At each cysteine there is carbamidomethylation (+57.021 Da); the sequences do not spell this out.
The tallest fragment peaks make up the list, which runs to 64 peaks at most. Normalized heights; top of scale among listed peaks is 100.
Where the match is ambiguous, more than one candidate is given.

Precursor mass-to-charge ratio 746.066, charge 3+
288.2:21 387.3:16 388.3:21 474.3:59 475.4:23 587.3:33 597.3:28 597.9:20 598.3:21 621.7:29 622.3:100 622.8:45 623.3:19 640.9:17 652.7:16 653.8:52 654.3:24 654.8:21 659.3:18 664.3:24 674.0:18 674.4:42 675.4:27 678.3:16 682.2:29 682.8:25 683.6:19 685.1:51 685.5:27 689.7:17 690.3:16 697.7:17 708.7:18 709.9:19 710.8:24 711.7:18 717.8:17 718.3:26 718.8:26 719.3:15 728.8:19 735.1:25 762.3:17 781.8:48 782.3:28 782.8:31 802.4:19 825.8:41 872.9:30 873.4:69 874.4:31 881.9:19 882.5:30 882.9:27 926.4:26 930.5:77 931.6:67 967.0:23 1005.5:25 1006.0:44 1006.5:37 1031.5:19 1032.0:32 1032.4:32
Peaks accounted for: 288.2 -> y2 +LR; 387.3 -> y3 +V; 474.3 -> y4 +S; 587.3 -> y5 +L; 674.4 -> y6 +S; 802.4 -> y7 +Q; 873.4 -> y8 +A; 930.5 -> y9 +G; 1006.0 -> y19^2+; 597.3 -> b11^2+; 653.8 -> b12^2+ +I; 718.3 -> b14^2+ +GA; 781.8 -> b15^2+ +Q; 825.8 -> b16^2+ +S; 881.9 -> b17^2+ +L; 1032.0 -> b20^2+ +SVL; 872.9 -> b17-18^2+; 475.4 -> y4 13C; 874.4 -> y8 13C
Peptide candidates:
1. LIAGIQHGCQDIGAQSLSVLR	very high
Calculated monoisotopic mass: 2235.1794 Da; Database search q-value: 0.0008; Protein's organism: Mus musculus; Peptide ends: one end was not made by the enzyme

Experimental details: Sample source (organism): Mus musculus. Recorded for this sample: material: retina. Digestion: trypsin. Instrument and fragmentation method: Orbitrap Eclipse, CID. Fragment masses are of low resolution, good to about 0.5 m/z.